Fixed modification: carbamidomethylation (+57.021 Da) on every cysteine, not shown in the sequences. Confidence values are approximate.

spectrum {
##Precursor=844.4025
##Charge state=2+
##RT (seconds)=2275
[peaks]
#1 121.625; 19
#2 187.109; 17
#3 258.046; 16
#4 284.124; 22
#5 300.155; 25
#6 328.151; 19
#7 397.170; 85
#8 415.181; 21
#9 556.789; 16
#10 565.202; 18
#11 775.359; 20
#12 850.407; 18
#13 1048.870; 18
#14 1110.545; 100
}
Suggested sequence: [Acetyl]-ADVSYPDTNGHSALAK (60%) or none of these (40%)
Measured neutral mass: 1686.790 Da
Peak labels: 187.109 = internal VS, 300.155 = a(3), 328.151 = b(3), 397.170 = b(4)-H2O, 415.181 = b(4), 1110.545 = y(11)

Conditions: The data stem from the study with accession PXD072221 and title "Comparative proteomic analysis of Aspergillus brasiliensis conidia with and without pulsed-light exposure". The sample was sourced from Aspergillus brasiliensis CBS 101740. Sample conditions: strain: CBS 101740; material: conidia; treatment: pulsed light; dose: 1.24 J/cm2. The enzyme used for digestion was trypsin. The mass spectrometer was Q Exactive HF.